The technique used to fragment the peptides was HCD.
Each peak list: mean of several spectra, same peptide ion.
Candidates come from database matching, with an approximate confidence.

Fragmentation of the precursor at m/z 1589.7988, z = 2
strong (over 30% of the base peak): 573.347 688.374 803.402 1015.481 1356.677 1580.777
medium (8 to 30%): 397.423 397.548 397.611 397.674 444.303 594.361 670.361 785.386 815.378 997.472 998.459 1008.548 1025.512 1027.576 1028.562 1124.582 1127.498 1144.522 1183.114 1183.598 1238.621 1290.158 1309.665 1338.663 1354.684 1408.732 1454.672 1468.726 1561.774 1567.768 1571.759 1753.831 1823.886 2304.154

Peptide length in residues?
27 residues.

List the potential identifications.
* LEVEESQPLVNAVWIDLVEPDDDERLR (confidence 99%)

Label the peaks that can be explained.
y3 (444.303), y4 (573.347), y5 (688.374), y6 (803.402), y8 (1015.481), y9 (1144.522), y11 (1356.677), y22++ (1290.158), y23++ (1354.684), y25++ (1468.726), b7 (815.378), b9 (1025.512), b10 (1124.582), b11 (1238.621), b12 (1309.665), b13 (1408.732), y5-H2O (670.361), y6-H2O (785.386), y8-H2O (997.472), y8-NH3 (998.459), y9-NH3 (1127.498), y11-H2O (1338.663), y12-NH3 (1454.672), y13-NH3 (1567.768), y14-NH3 (1753.831), PLVNAV internal (594.361)